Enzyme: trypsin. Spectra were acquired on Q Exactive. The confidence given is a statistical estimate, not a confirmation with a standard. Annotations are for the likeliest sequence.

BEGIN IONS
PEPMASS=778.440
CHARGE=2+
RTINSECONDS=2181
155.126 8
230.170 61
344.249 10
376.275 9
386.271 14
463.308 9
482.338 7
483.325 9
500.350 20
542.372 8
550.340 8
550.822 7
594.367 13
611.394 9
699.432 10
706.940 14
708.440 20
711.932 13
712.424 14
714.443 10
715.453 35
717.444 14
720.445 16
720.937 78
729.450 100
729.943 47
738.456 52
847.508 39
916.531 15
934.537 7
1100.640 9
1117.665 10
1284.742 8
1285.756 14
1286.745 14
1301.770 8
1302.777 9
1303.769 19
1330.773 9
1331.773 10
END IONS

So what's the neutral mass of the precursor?
1554.865 Da, found by subtracting 1.00728 from the m/z and multiplying the difference by 2.

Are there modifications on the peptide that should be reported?
Reportable modification: yes; a TMT 6/10/11-plex tag on the N-terminus, phosphorylation on S3 and a TMT 6/10/11-plex tag on K9.

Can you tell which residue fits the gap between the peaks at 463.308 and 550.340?
The difference is 87.032, which corresponds to serine (S), residue mass 87.032.

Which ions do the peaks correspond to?
tag ion = 230.170, y1 = 376.275, b1 = 386.271, y2 = 463.308, b2 = 542.372, y3 = 550.340, b3-98 = 611.394, b4-98 = 708.440, parent-98^2 = 729.450, y6 = 847.508, y7-98 = 916.531

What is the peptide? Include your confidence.
1. (tmt)-RRS(ph)PSLSSK(tmt), near certain, 99%

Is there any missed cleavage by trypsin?
2 left uncut: after R1 and R2.

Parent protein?
Serine/arginine repetitive matrix protein 1 (SRRM1, Q8IYB3), residues 651 to 659.

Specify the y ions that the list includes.
y1, y2, y3 and y6.